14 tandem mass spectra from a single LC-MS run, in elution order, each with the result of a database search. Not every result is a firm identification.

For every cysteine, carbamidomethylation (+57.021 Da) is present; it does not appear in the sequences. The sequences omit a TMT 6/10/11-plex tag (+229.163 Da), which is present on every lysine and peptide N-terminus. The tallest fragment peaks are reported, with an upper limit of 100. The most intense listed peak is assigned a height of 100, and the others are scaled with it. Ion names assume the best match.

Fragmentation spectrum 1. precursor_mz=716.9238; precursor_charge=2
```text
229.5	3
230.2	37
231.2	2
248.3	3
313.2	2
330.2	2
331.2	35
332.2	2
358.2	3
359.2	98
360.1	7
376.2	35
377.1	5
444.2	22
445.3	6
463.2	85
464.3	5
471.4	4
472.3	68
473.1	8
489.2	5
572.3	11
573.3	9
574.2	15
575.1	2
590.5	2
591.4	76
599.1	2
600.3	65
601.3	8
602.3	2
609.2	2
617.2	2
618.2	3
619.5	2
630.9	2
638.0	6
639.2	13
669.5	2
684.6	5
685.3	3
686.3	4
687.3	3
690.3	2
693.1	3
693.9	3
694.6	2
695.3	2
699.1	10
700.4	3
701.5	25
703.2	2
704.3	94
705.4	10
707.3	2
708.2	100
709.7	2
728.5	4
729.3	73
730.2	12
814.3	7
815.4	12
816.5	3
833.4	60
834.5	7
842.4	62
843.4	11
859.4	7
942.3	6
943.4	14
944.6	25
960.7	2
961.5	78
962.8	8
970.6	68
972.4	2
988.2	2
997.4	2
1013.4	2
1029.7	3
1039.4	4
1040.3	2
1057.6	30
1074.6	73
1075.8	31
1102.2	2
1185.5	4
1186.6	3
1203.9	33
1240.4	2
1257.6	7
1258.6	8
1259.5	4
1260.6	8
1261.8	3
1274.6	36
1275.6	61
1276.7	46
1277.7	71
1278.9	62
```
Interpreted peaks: a1+ 331.2; y1-H2O+ 358.2; b1+ 359.2; b1+ isotope 360.1; y1+ 376.2; y1+ isotope 377.1; a2+ 444.2; y2+ 463.2; y2+ isotope 464.3; b2+ 472.3; b2+ isotope 473.1; a3+ 572.3; y3-NH3+ 574.2; y3-NH3+ isotope 575.1; y3+ 591.4; b3+ 600.3; b3+ isotope 601.3; y4+ 704.3; y4+ isotope 705.4; prec-H2O++ 708.2; b4+ 729.3; b4+ isotope 730.2; y5-H2O+ 815.4; y5+ 833.4; y5+ isotope 834.5; b5+ 842.4; b5+ isotope 843.4; y6-H2O+ 943.4; y6+ 961.5; b6+ 970.6; b7+ 1057.6; y7+ 1074.6; y7+ isotope 1075.8
Rank 1: EIQELQSK
Chance of being right: 99%

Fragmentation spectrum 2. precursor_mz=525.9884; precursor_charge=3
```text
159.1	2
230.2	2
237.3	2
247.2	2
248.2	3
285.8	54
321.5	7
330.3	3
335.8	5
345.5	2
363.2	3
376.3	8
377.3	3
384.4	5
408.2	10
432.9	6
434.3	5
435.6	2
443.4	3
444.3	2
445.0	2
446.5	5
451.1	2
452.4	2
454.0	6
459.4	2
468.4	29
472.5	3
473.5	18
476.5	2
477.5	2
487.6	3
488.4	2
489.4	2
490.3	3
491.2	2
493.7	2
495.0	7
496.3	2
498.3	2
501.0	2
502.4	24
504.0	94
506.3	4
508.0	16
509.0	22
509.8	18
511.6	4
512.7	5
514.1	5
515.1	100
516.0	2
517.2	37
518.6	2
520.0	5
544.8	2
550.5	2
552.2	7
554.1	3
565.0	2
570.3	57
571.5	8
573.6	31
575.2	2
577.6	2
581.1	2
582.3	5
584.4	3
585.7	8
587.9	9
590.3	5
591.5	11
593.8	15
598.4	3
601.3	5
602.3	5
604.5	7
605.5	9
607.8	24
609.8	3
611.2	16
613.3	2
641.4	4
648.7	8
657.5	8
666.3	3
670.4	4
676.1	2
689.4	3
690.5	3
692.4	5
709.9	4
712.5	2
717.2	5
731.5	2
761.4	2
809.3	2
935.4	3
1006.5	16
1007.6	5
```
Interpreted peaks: y3++ 285.8; y1+ 376.3; y1+ isotope 377.3; y7++ 454.0; b7++ 468.4; y2+ 473.5; y8++ 502.4; b8++ 504.0; y3+ 570.3; y3+ isotope 571.5; b3+ 573.6; y4+ 641.4; b4+ 670.4; y5+ 712.5; b8+ 1006.5; b8+ isotope 1007.6
Rank 1: ETLPPPAAPPK
Chance of being right: 99%

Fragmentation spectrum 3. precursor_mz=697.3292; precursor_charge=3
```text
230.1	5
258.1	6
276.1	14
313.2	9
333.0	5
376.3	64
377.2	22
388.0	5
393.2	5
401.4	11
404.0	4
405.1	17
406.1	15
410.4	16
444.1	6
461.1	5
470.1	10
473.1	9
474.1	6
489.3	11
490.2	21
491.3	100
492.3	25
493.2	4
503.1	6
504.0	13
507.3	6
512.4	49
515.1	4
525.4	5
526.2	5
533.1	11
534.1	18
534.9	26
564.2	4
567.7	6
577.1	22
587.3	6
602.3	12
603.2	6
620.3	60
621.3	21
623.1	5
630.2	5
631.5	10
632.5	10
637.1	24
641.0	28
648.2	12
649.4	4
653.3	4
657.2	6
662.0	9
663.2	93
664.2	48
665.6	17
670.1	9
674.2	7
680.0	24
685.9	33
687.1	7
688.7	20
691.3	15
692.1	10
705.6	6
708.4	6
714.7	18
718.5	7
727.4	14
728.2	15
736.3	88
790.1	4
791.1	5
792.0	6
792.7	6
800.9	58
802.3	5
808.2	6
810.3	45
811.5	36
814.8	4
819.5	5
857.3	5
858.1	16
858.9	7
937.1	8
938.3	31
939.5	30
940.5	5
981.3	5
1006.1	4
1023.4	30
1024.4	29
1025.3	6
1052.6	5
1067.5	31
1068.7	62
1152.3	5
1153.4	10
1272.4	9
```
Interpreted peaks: none
Rank 1: unidentified

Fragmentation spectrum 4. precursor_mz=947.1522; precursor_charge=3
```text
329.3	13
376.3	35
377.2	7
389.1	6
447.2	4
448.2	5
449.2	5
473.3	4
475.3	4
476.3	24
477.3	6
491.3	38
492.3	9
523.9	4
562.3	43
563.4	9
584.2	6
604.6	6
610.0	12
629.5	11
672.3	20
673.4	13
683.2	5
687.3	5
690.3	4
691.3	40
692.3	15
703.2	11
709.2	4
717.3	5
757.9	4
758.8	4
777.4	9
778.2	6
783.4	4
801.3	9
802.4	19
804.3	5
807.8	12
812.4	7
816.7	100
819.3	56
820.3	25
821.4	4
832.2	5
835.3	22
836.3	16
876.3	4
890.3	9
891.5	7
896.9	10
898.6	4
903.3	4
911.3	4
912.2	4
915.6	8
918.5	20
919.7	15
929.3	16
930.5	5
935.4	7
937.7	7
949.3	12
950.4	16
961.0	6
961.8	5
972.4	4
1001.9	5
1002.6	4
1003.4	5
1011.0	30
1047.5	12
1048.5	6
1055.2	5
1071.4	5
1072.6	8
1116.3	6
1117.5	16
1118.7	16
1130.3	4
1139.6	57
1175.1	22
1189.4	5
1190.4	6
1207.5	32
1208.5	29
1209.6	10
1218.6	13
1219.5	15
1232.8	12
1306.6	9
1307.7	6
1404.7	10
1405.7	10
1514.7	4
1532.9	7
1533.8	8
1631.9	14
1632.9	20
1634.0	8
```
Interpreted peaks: b1+ 329.3; y1+ 376.3; y1+ isotope 377.2; a2+ 448.2; y2-H2O+ 473.3; b2+ 476.3; b2+ isotope 477.3; y2+ 491.3; y2+ isotope 492.3; y3+ 562.3; y3+ isotope 563.4; b9++ 610.0; b10-H2O++ 629.5; b4+ 672.3; y4+ 691.3; y4+ isotope 692.3; b11++ 703.2; y5-NH3+ or y12-H2O++ 802.4; b13-H2O++ 807.8; b13++ 816.7; y5+ 819.3; y5+ isotope 820.3; b5+ 835.3; b14++ 896.9; y6+ 918.5; b6+ 949.3; b16++ 1011.0; y7+ 1047.5; y7+ isotope 1048.5; b8+ 1117.5; b18++ 1139.6; b19++ 1175.1; y8+ 1207.5; y8+ isotope 1208.5; b9+ 1218.6; b20++ 1232.8; y9+ 1306.6; y9+ isotope 1307.7; b11+ 1404.7; b11+ isotope 1405.7; b12+ 1533.8; b13+ 1632.9; b13+ isotope 1634.0
Rank 1: VFPVYNPATGEQ(+0.98)VCEVQEADK
Chance of being right: 30%
Next best: VFPVYNPATGEQVCEVQEADK via the M+1 peak [20%]; VFPVYN(+0.98)PATGEQVCEVQEADK [20%]

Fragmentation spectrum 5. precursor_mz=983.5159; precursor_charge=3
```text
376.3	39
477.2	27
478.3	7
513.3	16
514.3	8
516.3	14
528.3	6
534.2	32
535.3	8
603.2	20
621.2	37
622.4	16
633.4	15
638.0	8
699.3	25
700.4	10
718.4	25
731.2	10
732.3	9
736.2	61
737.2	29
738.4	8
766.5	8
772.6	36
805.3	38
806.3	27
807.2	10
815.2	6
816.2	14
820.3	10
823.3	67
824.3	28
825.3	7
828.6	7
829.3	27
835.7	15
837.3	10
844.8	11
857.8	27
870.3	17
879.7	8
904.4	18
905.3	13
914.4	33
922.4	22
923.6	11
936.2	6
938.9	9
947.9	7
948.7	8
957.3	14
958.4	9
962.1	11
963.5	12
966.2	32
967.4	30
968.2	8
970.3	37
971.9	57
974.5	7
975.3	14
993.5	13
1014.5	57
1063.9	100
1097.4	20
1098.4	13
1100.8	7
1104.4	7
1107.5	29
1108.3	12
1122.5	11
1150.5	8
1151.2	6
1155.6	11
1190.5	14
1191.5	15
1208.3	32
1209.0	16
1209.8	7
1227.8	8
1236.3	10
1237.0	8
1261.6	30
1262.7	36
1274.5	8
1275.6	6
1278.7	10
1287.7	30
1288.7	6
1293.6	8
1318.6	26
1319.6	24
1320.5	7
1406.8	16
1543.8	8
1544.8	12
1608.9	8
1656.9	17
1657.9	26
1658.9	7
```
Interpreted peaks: y1+ 376.3; y2+ 477.2; y2+ isotope 478.3; b3+ 513.3; b3+ isotope 514.3; y3-H2O+ 516.3; y3+ 534.2; y3+ isotope 535.3; y4-H2O+ 603.2; y4+ 621.2; y4+ isotope 622.4; b5+ 699.3; b5+ isotope 700.4; y5-H2O+ 718.4; y5+ 736.2; y5+ isotope 737.2; b14++ 772.6; y15++ 816.2; y6+ 823.3; y6+ isotope 824.3; b15++ 829.3; y16++ 844.8; b16++ 857.8; y7-H2O+ 904.4; y7-H2O+ isotope 905.3; b17++ 914.4; y7+ 922.4; y7+ isotope 923.6; b7+ 974.5; y8+ 993.5; b19++ 1014.5; b20++ 1063.9; y9-H2O+ 1104.4; b21++ 1107.5; y9+ 1122.5; b22-H2O++ 1155.6; b9+ 1190.5; b23++ 1208.3; b10+ 1261.6; b11+ 1318.6; b11+ isotope 1319.6; b14+ 1543.8; b15+ 1656.9
Rank 1: GLLSVDCSEAGPGALGLEAVSDSGTK
Chance of being right: 99%

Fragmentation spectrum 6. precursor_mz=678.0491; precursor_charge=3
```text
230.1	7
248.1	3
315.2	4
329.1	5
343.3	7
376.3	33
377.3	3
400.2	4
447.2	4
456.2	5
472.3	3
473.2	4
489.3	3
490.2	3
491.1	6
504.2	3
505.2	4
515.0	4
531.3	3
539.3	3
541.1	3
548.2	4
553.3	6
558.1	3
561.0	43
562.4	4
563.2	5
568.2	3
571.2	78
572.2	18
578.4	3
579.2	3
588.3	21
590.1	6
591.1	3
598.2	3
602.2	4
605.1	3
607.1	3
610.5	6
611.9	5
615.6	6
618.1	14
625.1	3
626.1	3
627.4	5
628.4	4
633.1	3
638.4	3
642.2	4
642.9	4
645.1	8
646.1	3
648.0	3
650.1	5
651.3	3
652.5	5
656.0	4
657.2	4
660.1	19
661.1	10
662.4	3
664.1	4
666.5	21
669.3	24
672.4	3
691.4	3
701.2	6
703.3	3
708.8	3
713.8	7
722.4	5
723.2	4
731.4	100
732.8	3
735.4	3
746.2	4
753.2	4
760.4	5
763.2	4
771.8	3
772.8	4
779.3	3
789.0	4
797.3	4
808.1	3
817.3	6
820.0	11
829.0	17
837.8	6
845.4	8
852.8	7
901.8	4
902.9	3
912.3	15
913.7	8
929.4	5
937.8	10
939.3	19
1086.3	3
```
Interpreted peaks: none
Rank 1: unknown

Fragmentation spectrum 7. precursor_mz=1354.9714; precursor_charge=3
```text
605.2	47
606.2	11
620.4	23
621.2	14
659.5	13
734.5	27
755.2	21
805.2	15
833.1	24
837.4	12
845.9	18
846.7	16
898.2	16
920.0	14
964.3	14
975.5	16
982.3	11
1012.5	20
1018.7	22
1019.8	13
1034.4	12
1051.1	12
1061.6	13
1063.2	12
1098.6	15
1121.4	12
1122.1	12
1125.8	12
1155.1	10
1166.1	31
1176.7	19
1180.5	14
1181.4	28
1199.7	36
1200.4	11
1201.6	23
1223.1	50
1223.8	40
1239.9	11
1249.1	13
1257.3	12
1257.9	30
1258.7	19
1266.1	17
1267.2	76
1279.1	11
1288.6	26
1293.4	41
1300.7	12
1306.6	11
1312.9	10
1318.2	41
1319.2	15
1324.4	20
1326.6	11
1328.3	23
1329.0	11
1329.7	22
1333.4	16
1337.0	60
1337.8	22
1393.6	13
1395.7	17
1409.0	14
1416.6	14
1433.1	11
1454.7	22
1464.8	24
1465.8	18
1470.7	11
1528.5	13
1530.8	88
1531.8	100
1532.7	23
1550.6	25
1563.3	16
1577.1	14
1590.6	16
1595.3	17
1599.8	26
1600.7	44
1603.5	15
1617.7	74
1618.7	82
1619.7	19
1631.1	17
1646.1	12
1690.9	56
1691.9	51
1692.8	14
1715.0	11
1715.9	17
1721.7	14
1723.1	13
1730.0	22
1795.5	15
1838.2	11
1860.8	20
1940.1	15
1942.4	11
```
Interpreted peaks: b3+ 605.2; b3+ isotope 606.2; y3+ 620.4; b4+ 734.5; y16++ 1018.7; y7+ 1098.6; y8+ 1199.7; y20++ 1223.1; y22++ 1324.4; y9+ 1337.0; y10+ 1393.6; y11+ 1464.8; y11+ isotope 1465.8; b11+ 1530.8; b11+ isotope 1531.8; b12-H2O+ 1599.8; b12+ 1617.7; b12+ isotope 1618.7; y13+ 1690.9; y13+ isotope 1691.9; b15+ 1940.1
Rank 1: IFDEVMGCFSDSPPQSPTFPEAGHTSLYDEDK via the M+1 peak
Chance of being right: 98%

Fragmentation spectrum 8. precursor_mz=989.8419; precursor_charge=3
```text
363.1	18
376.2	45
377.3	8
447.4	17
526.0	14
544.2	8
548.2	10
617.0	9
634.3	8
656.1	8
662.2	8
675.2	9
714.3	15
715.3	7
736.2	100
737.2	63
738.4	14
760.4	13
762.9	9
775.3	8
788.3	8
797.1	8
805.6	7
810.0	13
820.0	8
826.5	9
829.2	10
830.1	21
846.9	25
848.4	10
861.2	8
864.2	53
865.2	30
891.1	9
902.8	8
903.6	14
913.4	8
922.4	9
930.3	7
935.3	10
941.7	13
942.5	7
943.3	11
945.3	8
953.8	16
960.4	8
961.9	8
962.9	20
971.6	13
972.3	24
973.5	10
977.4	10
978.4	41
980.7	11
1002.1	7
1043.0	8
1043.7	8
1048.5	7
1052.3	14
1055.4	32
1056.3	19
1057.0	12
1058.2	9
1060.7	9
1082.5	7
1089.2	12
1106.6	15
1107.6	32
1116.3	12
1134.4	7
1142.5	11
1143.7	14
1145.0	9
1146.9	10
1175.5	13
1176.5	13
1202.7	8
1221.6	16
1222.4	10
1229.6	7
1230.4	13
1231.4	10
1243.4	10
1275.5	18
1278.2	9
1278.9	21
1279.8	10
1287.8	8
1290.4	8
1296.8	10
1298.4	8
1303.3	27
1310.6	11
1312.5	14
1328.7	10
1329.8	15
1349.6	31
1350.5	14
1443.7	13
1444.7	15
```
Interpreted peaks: y3+ 363.1; y4+ 526.0; b3+ 544.2; b5+ 714.3; b5+ isotope 715.3; y6+ 736.2; y15++ 820.0; b6+ 829.2; y7+ 864.2; y7+ isotope 865.2; y17++ 913.4; b7+ 942.5; y8+ 977.4; b8+ 1055.4; b8+ isotope 1056.3; y9+ 1106.6; b9+ 1142.5; y10+ or b22++ 1221.6; b10+ 1229.6; y11-H2O+ 1290.4; b11-H2O+ 1310.6; b11+ 1328.7; b12+ 1443.7; b12+ isotope 1444.7
Rank 1: NVTGLDLLSSVDGGTSDEIQPLYMGR via the M+1 peak
Chance of being right: 90%
Next best: NVTGLDLLSSVDGGTSDEIQ(+0.98)PLYMGR [5%]
Deamidation and a 13C precursor both add about 1 Da.

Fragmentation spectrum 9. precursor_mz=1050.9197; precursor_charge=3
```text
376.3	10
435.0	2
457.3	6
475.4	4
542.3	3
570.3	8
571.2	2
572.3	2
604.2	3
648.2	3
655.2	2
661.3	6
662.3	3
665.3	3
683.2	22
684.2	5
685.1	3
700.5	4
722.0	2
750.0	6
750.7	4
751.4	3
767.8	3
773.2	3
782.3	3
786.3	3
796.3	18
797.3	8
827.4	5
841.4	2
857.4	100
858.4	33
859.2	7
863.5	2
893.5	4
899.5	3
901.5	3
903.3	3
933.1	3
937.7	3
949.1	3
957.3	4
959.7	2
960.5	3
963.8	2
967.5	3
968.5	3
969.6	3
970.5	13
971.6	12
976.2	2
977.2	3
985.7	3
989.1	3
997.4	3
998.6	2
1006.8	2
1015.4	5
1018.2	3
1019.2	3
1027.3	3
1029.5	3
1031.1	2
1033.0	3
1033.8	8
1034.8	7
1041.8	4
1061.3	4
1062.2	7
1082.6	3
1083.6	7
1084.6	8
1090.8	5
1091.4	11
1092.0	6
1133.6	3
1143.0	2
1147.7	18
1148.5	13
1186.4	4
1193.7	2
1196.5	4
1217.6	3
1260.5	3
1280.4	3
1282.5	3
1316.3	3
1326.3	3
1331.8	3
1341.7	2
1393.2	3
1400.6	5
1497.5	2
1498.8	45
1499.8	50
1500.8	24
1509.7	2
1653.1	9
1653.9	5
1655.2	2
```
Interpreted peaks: y1+ 376.3; y2+ 475.4; b3+ 570.3; b3+ isotope 571.2; y3+ 604.2; y4+ 661.3; y4+ isotope 662.3; b5+ 786.3; y6+ 857.4; y6+ isotope 858.4; b6+ 901.5; y15++ 933.1; y7+ 970.5; b7+ 1061.3; y8+ 1083.6; b17++ 1091.4; b18++ 1147.7; b11+ 1498.8; b11+ isotope 1499.8; y13+ 1653.1; y13+ isotope 1653.9
Rank 1: INISEDCPQLVPTEEILIPVGEVK
Chance of being right: 99%

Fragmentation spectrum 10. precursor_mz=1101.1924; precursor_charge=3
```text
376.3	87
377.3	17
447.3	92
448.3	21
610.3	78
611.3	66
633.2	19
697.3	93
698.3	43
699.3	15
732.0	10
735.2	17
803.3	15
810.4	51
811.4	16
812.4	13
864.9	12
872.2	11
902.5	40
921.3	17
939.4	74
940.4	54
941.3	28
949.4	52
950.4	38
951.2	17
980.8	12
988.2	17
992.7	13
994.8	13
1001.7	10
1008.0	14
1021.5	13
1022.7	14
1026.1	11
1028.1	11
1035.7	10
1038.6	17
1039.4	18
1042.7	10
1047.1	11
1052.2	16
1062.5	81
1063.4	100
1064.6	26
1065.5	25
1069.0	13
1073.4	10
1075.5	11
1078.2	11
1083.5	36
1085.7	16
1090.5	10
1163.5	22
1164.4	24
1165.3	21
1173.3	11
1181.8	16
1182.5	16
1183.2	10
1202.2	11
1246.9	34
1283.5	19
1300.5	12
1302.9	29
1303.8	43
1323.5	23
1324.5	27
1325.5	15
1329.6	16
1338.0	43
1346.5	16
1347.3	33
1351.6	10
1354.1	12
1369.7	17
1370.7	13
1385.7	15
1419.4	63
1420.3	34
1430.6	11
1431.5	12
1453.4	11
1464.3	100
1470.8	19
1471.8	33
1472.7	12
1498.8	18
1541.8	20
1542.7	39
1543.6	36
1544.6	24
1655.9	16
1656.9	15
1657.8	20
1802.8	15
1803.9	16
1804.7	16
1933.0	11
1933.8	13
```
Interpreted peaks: y1+ 376.3; y1+ isotope 377.3; y2+ 447.3; y2+ isotope 448.3; y3+ 610.3; y4+ 697.3; y4+ isotope 698.3; b4+ 735.2; y5+ 810.4; y5+ isotope 811.4; b13++ 902.5; y6+ 939.4; y6+ isotope 940.4; b6+ 949.4; b6+ isotope 950.4; y7-NH3+ 1021.5; y7+ 1038.6; b7+ 1062.5; b8+ 1163.5; b19++ 1246.9; b9+ 1323.5; b21++ 1346.5; y10-H2O+ 1351.6; y10+ 1369.7; y10+ isotope 1370.7; y11+ 1498.8; b11+ 1541.8
Rank 1: FDENDVITCFAN(+0.98)FESDEVELSYAK
Chance of being right: 50%
Next best: FDEN(+0.98)DVITCFANFESDEVELSYAK [30%]; FDENDVITCFANFESDEVELSYAK via the M+1 peak [5%]

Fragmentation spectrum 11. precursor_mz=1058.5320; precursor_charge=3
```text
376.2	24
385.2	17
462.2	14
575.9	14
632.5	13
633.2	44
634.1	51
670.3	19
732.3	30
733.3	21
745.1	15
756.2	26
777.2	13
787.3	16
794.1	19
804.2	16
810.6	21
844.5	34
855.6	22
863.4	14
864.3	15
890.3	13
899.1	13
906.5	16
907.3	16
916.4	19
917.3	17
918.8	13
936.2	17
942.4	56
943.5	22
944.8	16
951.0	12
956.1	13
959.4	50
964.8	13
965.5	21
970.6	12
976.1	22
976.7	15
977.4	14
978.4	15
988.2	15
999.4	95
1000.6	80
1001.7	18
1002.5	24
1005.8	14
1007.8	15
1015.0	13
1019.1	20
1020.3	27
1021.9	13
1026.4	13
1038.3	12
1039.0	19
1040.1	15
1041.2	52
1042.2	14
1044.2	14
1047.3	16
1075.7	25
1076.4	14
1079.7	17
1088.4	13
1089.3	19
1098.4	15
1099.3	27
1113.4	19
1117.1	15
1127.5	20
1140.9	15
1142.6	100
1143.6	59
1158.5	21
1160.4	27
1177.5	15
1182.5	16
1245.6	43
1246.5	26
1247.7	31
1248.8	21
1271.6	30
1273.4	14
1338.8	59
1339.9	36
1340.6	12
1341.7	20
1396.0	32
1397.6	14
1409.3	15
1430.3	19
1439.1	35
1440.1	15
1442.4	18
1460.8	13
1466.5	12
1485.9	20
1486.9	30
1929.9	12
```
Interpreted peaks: y4+ 385.2; y7+ 756.2; b14-H2O++ 906.5; y17++ 918.8; y9+ 942.4; y9+ isotope 943.5; b15-H2O++ 956.1; y10+ 999.4; b16++ 1039.0; y11+ 1098.4; b8+ 1142.6; b8+ isotope 1143.6; y12+ 1245.6; y12+ isotope 1246.5; b22++ 1338.8; b24++ 1439.1; b11+ 1485.9
Rank 1: VLDINDNEPVFTQDVFVGSVEELSAAH
Chance of being right: 99%

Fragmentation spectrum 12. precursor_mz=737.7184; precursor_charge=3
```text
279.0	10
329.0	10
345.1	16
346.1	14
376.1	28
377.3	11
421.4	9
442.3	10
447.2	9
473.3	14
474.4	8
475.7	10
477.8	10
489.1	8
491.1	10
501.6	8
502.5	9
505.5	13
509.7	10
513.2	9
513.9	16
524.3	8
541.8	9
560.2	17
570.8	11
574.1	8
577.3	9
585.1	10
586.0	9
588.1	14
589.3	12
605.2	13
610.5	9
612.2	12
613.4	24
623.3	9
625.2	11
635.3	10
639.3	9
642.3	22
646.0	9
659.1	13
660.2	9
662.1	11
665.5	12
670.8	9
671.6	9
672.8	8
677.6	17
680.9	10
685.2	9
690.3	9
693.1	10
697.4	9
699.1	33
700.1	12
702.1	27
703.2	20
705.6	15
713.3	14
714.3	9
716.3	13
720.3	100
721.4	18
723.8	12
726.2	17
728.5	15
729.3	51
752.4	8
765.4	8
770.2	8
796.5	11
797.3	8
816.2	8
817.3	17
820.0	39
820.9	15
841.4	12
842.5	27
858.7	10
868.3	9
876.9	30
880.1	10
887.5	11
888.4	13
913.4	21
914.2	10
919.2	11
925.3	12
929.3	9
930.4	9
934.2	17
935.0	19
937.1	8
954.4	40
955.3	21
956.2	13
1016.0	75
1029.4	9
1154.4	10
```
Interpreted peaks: b1+ 329.0; y2+ 345.1; b8++ 513.2; b9++ 577.3; b4+ 699.1; b4+ isotope 700.1; y5+ 702.1; b5+ 770.2; y6+ 816.2; b13++ 820.0; b6+ 841.4; y7+ 929.3; b7+ 954.4; b7+ isotope 955.3; b16++ 1016.0
Rank 1: VEQIAAIAQELNELDYY
Chance of being right: 90%

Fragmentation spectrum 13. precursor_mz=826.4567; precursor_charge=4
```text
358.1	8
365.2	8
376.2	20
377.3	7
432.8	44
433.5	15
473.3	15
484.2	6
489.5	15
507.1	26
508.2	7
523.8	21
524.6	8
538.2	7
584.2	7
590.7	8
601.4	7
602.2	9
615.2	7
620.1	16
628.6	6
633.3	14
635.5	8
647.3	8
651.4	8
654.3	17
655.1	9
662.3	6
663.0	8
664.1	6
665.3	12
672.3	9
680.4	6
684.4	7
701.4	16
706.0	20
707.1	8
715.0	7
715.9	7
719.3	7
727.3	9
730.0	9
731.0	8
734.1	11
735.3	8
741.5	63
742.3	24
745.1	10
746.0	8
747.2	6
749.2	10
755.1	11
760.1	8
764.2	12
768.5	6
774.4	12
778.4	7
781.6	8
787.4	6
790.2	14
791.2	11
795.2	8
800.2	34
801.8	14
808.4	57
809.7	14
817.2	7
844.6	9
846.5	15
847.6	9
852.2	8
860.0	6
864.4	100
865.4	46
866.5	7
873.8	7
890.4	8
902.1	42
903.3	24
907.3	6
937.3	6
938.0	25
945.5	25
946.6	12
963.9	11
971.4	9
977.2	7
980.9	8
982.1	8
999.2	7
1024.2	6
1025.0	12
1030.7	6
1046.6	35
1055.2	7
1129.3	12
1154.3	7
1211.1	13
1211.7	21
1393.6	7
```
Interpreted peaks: y1+ 376.2; y5++ 432.8; b6++ or b2-NH3+ 473.3; y6++ 489.5; y3+ 654.3; y10++ 662.3; y11++ 706.0; y13++ 800.2; b5+ 846.5; b5+ isotope 847.6; y5+ 864.4; y5+ isotope 865.4; y15++ 902.1; b6+ 945.5; b7+ 1046.6
Rank 1: FLWGIVTPLATAFGTSSSSATLPLM(+15.99)MK via the M+1 peak
Chance of being right: 90%
Next best: FLWGIVTPLATAFGTSSSSATLPLMM(+15.99)K via the M+1 peak [5%]
Too few site-determining ions to place the modification firmly.

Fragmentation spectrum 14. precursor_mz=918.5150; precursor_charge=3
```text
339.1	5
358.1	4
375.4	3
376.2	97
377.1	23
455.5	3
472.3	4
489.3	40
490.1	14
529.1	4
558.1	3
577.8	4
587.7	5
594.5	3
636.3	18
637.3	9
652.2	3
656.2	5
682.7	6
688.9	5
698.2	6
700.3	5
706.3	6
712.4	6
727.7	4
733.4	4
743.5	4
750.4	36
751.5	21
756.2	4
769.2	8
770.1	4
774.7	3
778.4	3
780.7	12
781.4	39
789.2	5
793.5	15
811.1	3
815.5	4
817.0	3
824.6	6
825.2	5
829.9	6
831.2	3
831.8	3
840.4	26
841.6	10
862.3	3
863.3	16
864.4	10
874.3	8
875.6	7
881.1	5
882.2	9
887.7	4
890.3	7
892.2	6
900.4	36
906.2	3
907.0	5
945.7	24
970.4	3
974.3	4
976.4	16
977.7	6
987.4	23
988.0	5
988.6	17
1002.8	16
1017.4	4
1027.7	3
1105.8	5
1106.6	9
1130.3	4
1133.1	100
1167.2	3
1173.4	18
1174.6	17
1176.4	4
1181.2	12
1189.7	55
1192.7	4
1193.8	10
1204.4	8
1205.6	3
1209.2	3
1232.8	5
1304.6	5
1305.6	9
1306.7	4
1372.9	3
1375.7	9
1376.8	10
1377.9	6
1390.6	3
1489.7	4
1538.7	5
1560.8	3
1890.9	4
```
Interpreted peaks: y1+ 376.2; y1+ isotope 377.1; y2-NH3+ 472.3; y2+ 489.3; y2+ isotope 490.1; y3+ 636.3; y3+ isotope 637.3; b11++ 688.9; y4-NH3+ 733.4; y4+ 750.4; y4+ isotope 751.5; b13++ 781.4; y5+ 863.3; y5+ isotope 864.4; b16++ 945.7; b8-H2O+ 970.4; y6+ 976.4; b17++ 1002.8; b19++ 1133.1; b20++ 1189.7; y8+ 1192.7; b10+ 1305.6; b10+ isotope 1306.7; b11+ 1376.8; b16+ 1890.9
Rank 1: N(+0.98)IAGALAFWMANASELLNFIK
Chance of being right: 70%
Next best: NIAGALAFWMAN(+0.98)ASELLNFIK [10%]

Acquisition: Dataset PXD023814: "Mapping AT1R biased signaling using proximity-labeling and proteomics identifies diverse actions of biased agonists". Organism of origin: Homo sapiens. Experimental condition: material: cells (streptavidin-enriched proximity-labeled proteins); genotype: doxycycline-inducible AT1R-APEX overexpression; extract: biotin-streptavidin enrichment; method: TMT multiplexed labeling, Orbitrap. The digestion used trypsin. Fragmentation was done with CID. Expect fragment mass errors of up to 0.5 m/z.